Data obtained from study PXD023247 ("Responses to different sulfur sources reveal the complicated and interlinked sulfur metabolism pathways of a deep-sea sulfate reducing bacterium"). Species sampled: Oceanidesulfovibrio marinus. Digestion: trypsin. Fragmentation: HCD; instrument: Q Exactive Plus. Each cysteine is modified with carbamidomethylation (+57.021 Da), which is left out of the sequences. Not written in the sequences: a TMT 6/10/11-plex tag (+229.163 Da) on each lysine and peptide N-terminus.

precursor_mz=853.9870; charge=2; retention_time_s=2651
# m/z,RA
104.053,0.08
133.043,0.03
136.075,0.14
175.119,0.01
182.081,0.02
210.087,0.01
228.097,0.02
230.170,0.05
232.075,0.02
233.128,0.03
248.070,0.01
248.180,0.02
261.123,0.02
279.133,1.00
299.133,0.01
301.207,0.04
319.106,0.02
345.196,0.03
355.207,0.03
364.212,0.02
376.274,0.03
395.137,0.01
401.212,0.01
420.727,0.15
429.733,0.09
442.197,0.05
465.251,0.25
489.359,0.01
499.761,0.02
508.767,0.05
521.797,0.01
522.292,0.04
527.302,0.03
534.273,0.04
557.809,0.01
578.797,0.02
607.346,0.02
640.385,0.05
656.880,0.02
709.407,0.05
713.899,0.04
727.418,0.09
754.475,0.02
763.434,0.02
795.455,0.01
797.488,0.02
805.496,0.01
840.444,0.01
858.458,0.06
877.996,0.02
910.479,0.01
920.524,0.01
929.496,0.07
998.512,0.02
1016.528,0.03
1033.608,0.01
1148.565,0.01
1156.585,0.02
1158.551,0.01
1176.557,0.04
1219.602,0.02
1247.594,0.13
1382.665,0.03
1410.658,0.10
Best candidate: SHLLDDIGLLPER
Probability: 0.90
Next best: -
PTMs: only the fixed ones
Calculated monoisotopic mass: 1705.9566 Da
Precursor error: +1.7 ppm
Share of listed intensity explained: 3%
Order not fixed by the main ion series: S1-D5, I7-L10, P11-E12
Identified fragments:
ion	m/z
y1+	175.119
tag ion	230.170
y3+	401.212
b5+	795.455
y7+	797.488
b6+	910.479